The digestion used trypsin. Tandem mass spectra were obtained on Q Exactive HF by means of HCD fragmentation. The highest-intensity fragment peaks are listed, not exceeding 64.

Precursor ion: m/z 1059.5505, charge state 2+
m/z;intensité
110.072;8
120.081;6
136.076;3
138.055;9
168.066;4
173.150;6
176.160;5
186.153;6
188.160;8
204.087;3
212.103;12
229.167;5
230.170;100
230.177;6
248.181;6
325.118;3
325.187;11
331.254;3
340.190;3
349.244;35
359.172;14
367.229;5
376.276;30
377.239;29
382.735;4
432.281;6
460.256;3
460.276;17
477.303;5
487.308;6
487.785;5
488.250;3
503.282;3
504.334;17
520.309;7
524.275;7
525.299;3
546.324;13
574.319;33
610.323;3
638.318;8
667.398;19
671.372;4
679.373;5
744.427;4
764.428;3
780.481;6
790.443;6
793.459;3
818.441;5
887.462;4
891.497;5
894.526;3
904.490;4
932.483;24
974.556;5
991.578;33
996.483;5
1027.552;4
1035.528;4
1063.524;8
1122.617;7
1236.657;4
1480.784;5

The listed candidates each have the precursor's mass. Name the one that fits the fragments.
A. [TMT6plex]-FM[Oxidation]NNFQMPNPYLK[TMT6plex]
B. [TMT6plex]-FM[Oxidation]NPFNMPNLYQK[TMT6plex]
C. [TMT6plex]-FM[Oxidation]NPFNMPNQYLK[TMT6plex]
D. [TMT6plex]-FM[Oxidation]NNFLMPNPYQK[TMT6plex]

Option: B; peptide: [TMT6plex]-FM[Oxidation]NPFNMPNLYQK[TMT6plex].

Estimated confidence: very strong, 99%
Fragment ions:
m/z 120.081: immonium F
m/z 136.076: immonium Y
m/z 230.170: cleaved tag
m/z 325.187: internal PNL
m/z 349.244: a1
m/z 359.172: internal NPF
m/z 376.276: y1
m/z 377.239: b1
m/z 460.276: b2-CH4SO
m/z 487.308: y2-NH3
m/z 488.250: internal PNLY
m/z 504.334: y2
m/z 524.275: b2
m/z 574.319: b3-CH4SO
m/z 610.323: a3
m/z 638.318: b3
m/z 667.398: y3
m/z 671.372: b4-CH4SO
m/z 780.481: y4
m/z 818.441: b5-CH4SO
m/z 894.526: y5
m/z 932.483: b6-CH4SO
m/z 974.556: y6-NH3
m/z 991.578: y6
m/z 996.483: b6
m/z 1027.552: precursor-CH4SO^2+
m/z 1063.524: b7-CH4SO
m/z 1122.617: y7
m/z 1236.657: y8
m/z 1480.784: y10